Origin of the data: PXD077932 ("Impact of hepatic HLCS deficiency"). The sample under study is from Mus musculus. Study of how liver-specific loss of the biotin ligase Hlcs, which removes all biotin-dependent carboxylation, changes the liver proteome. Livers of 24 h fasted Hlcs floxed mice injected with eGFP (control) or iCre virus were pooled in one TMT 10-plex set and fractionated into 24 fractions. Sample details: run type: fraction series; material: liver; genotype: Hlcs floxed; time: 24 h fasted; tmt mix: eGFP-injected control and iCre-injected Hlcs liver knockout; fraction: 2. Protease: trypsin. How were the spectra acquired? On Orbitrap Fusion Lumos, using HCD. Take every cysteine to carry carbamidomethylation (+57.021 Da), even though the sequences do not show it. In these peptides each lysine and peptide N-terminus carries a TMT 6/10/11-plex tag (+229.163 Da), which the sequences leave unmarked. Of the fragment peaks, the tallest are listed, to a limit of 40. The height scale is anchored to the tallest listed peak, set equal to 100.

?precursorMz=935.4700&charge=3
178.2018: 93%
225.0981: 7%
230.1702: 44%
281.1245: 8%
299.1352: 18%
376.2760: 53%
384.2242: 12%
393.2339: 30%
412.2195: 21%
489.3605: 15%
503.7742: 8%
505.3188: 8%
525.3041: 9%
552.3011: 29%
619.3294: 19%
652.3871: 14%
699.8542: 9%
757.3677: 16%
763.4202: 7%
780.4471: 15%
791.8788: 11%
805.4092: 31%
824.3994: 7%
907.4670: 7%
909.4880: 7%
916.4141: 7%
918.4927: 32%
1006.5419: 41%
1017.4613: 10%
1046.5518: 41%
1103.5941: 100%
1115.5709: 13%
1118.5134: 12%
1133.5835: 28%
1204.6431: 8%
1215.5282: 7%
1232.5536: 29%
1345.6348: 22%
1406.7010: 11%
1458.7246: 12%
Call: YPEWLQSHQDSTPPEQFEK, 0.99
Modifications: only the fixed ones
Formula: C122[13C]8H188N28[15N]2O39
Calculated mass: 2803.3859 Da
Error: +0.8 ppm
Backbone bonds with an ion: 16 of 18
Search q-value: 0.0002
Protein: Peroxisomal biogenesis factor 19 (Pex19, Q8VCI5)
Residues: 199-217
Organism: Mus musculus
Measured neutral mass: 2803.388 Da
Peak annotations: internal SH at 225.10, tag ion at 230.17, y1 at 376.28, b1 at 393.23, y6^2 at 503.77, y2 at 505.32, y7^2 at 552.30, b3 at 619.33, y3 at 652.39, b9^2 at 699.85, b10^2 at 757.37, y4-NH3 at 763.42, y4 at 780.45, b11-H2O^2 at 791.88, b4 at 805.41, y5 at 909.49, b5 at 918.49, y6 at 1006.54, b6 at 1046.55, y7 at 1103.59, b7-H2O at 1115.57, b7 at 1133.58, y8 at 1204.64, y10 at 1406.70